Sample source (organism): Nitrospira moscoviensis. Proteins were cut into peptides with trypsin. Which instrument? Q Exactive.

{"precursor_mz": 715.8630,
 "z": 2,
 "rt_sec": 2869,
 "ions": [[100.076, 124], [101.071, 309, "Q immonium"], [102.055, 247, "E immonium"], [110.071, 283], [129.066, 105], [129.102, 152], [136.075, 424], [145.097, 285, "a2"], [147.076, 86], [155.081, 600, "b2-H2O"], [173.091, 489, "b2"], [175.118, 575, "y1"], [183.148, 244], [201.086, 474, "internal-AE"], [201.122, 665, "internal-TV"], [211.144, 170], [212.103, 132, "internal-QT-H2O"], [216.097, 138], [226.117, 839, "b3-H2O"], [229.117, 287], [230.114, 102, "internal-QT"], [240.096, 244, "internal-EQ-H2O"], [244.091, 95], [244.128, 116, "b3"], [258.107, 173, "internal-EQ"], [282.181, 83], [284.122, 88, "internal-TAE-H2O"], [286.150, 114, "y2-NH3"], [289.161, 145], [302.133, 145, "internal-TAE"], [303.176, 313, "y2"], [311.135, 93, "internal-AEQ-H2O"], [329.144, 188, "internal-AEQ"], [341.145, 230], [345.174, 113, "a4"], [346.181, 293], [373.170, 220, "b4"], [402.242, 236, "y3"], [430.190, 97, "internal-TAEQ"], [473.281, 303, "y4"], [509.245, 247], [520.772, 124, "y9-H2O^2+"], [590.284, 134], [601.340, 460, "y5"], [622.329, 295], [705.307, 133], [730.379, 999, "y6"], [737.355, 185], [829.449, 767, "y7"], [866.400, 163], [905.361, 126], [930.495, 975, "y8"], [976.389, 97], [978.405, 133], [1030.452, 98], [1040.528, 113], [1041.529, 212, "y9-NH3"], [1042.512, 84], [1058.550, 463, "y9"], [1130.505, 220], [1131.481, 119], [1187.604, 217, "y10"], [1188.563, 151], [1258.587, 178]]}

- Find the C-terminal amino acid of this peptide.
  Residue: arginine (R).

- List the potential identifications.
  ATAEQTVEQAVQR, very high
Probable co-eluting peptide: VEQNYDHQTYEDLYGNR (3+), giving b2 229.117, y2 289.161, y3 346.181, y4 509.245, y5 622.329, y6 737.355, y7 866.400, y9 1130.505